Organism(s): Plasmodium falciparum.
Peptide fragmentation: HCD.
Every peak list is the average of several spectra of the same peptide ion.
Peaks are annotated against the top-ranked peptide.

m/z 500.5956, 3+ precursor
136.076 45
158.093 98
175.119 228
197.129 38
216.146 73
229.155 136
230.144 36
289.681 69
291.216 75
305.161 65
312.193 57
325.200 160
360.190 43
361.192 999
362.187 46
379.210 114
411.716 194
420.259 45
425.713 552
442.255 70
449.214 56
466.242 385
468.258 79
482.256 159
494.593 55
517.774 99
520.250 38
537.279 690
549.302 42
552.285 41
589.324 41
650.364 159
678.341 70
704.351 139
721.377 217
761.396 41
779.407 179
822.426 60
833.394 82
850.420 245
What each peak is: {"175.119": "y1 +R", "379.210": "y3 +GF", "466.242": "y4 +S", "537.279": "y5 +A", "650.364": "y6 +I", "779.407": "y7 +E", "230.144": "b3++ +(itraq4)-GRT", "721.377": "b5 +FD", "361.192": "b5++", "850.420": "b6 +E", "425.713": "b6++", "482.256": "b7++ +I", "517.774": "b8++ +A", "158.093": "y1-NH3", "305.161": "y2-NH3", "362.187": "y3-NH3", "449.214": "y4-NH3", "520.250": "y5-NH3", "761.396": "y7-H2O", "442.255": "b3-NH3", "589.324": "b4-NH3", "704.351": "b5-NH3", "833.394": "b6-NH3", "552.285": "b9-H2O++", "822.426": "a6", "494.593": "p-H2O+++"}
Peptide call: (itraq4)-GRTFDEIASGFR
Estimated confidence: firm, 99%
Elemental formula: C63[13C]3H102N19[15N]O20; Share of listed intensity explained: 81%; Cleavages seen: 7 of 11